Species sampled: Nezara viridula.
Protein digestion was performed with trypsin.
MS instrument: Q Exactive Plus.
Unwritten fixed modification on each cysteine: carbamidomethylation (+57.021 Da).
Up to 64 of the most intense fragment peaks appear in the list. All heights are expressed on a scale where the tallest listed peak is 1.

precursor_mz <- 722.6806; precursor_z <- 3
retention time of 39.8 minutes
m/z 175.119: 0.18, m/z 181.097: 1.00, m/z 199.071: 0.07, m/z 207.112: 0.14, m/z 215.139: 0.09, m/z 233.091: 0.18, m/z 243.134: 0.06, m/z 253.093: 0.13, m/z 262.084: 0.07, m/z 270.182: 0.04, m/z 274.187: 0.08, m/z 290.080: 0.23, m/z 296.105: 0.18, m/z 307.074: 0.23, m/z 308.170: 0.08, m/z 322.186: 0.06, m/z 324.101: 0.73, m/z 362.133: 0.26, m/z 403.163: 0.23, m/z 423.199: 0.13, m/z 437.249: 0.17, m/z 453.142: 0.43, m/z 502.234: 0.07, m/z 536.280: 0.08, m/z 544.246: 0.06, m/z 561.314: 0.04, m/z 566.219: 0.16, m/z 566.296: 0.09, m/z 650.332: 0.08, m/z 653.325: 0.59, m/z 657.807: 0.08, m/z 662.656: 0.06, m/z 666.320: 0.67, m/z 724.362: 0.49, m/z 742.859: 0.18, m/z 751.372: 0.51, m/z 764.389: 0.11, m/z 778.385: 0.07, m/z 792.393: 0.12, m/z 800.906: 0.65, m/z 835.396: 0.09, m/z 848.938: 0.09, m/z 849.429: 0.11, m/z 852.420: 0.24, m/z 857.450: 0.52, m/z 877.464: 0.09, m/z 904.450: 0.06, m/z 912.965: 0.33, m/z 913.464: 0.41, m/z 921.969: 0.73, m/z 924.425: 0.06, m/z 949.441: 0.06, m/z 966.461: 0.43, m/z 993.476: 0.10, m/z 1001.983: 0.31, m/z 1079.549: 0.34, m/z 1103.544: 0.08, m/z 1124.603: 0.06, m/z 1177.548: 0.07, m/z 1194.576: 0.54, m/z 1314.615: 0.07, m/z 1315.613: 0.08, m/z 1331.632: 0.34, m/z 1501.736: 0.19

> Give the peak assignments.
175.119 [y1] | 274.187 [y2] | 437.249 [y3] | 566.296 [y4] | 653.325 [y5] | 724.362 [y6] | 852.420 [y7] | 966.461 [y8] | 1079.549 [y9] | 1194.576 [y10] | 1331.632 [y11] | 666.320 [y11++] | 1501.736 [y13] | 751.372 [y13++] | 800.906 [y14++] | 857.450 [y15++] | 921.969 [y16++] | 1001.983 [y17++] | 324.101 [b2] | 453.142 [b3] | 835.396 [b7] | 544.246 [b9++] | 1314.615 [b11] | 657.807 [b11++] | 949.441 [y8-NH3] | 1177.548 [y10-NH3] | 742.859 [y13-NH3++] | 792.393 [y14-NH3++] | 848.938 [y15-NH3++] | 912.965 [y16-H2O++] | 913.464 [y16-NH3++] | 993.476 [y17-NH3++] | 296.105 [a2] | 215.139 [internal EL-CO] | 243.134 [internal EL] | 253.093 [internal HD] | 262.084 [internal CE-CO] | 270.182 [internal LVG] | 290.080 [internal CE] | 308.170 [internal GLH] | 403.163 [internal CEL] | 423.199 [internal GLHD] | 502.234 [internal CELV] | 1315.613 [b11 isotope]

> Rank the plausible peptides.
  YCELVGLHDLNQASEYVR - 99%

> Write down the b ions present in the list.
b2, b3, b7, b9 and b11.

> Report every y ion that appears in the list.
y1, y2, y3, y4, y5, y6, y7, y8, y9, y10, y11, y13, y14, y15, y16 and y17.

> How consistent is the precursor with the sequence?
The deviation from the calculated m/z of 722.6810 is -0.5 ppm.

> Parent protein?
Alpha-amylase (NEZAVI_LOCUS2997, A0A9P0EBX9), residues 156 to 173.